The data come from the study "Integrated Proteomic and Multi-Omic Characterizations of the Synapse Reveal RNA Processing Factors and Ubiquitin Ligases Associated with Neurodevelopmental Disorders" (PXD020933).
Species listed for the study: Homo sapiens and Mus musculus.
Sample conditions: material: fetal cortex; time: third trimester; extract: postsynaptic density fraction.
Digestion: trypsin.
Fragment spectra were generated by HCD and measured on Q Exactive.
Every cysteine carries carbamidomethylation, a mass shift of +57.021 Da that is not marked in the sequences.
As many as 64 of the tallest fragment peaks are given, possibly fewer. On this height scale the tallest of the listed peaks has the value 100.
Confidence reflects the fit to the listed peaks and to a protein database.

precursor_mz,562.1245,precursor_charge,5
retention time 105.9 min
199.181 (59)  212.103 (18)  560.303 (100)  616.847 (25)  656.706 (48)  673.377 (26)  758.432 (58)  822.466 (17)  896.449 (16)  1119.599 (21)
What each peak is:
internal PN 212.103
y9(2+) 560.303
y10(2+) 616.847
y17(3+) 656.706
y11(2+) 673.377
y13(2+) 758.432
y14(2+) 822.466
y9 1119.599
Peptide candidates: {"VTIAQGGVLPNIQAVLLPKKTES[+27.9949]HHK": "15%", "VTIAQGGVLPNIQAVLLPKKTESHHK[+27.9949]": "10%", "VTIAQGGVLPNIQAVLLPKKT[+27.9949]ESHHK": "5%", "VTIAQGGVLPNIQAVLLPK[+27.9949]KTESHHK": "5%"}
The doubt is over which residue is modified.
Precursor neutral mass: 2805.586 Da